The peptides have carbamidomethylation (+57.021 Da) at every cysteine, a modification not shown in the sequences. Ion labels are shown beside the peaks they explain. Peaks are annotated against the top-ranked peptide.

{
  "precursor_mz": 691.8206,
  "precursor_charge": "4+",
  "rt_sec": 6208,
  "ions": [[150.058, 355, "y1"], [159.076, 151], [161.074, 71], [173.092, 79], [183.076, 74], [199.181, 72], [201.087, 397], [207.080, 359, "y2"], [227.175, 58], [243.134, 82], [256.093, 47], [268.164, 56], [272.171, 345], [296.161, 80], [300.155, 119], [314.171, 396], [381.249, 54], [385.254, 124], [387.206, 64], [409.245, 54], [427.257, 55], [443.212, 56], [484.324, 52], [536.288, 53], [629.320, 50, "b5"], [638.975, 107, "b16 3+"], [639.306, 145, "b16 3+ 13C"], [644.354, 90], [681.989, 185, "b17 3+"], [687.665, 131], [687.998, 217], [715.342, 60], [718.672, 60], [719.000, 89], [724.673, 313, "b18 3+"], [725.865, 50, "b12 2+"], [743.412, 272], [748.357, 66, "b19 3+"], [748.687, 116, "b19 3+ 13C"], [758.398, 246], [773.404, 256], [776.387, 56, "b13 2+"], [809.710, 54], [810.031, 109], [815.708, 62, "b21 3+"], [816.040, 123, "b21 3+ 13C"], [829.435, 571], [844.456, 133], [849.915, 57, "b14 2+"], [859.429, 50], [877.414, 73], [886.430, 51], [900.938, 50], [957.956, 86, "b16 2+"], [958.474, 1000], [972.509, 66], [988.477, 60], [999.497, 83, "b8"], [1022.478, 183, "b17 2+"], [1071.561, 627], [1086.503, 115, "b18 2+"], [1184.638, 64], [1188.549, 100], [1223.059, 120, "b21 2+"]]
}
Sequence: KLEEEEQIKEGHTFTDEQASDLGM
Assignment confidence: 0.99
Formula: C116H182N30O46S
Calculated monoisotopic mass: 2763.2545 Da
Error: -0.4 ppm
Share of listed intensity explained: 27%
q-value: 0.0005
Measured neutral mass: 2763.253 Da

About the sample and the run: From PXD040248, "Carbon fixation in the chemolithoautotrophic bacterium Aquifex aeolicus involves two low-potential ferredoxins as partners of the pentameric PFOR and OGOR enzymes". This sample is of Aquifex aeolicus origin. Recorded for this sample: strain: VF5; material: cells; medium: SME mineral medium with thiosulfate under H2/CO2; time: late exponential phase; extract: total protein extract (5% SDS), S-Trap digestion. Enzyme used for proteolysis: trypsin. Acquisition details: instrument Q Exactive, fragmentation HCD.